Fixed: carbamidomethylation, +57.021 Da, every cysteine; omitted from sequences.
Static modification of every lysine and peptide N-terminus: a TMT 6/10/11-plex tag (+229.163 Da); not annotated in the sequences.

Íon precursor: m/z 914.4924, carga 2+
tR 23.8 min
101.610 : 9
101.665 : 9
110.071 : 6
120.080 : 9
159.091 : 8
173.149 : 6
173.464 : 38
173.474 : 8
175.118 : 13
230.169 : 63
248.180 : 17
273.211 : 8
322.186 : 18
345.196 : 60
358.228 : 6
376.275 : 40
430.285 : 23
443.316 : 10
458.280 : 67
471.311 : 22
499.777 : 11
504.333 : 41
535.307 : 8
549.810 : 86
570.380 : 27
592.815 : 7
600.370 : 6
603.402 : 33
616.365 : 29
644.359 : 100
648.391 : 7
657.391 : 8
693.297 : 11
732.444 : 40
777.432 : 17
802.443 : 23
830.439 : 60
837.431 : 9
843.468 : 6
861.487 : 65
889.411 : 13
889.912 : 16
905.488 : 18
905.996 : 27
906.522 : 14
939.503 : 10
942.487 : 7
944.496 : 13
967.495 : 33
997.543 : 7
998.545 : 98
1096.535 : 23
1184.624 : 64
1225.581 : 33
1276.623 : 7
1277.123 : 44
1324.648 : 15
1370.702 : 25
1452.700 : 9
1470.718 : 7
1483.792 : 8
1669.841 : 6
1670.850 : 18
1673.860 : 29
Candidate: DLWWHEEVQK (near certain, 99%)
Modified residues: only the fixed ones; Formula: C80[13C]8H128N18[15N]2O22; Explained intensity: 66%; Backbone bonds with an ion: 9 of 9; From protein: Acetyl-coenzyme A synthetase (CTHT_0004420, G0RZW2); Protein positions: 615-624; Measured neutral mass: 1826.970 Da; Residues the ladder does not order: none
Ion assignments: 110.071: imm. H | 159.091: imm. W | 230.169: intact tag | 345.196: b1 | 376.275: y1 | 430.285: a2 | 458.280: b2 | 499.777: y6++ | 504.333: y2 | 592.815: y7++ | 603.402: y3 | 616.365: a3 | 644.359: b3 | 732.444: y4 | 802.443: a4 | 830.439: b4 | 843.468: y5-H2O | 861.487: y5 | 905.488: p-H2O++ | 905.996: p-H2O++ iso1 | 939.503: a5 | 967.495: b5 | 998.545: y6 | 1096.535: b6 | 1184.624: y7 | 1225.581: b7 | 1324.648: b8 | 1370.702: y8 | 1452.700: b9 | 1483.792: y9

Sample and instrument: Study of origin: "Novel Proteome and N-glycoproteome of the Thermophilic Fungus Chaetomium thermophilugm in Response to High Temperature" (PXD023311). The sample comes from Thermochaetoides thermophila. The sample: strain: CGMCC 3.17990; material: mycelium; medium: CCM medium; time: 3 days growth; temperature: 30, 50 and 55 °C mixed in one TMT set; fraction: 13. Peptides were produced with trypsin as the protease. How were the spectra acquired? On Q Exactive Plus, using HCD.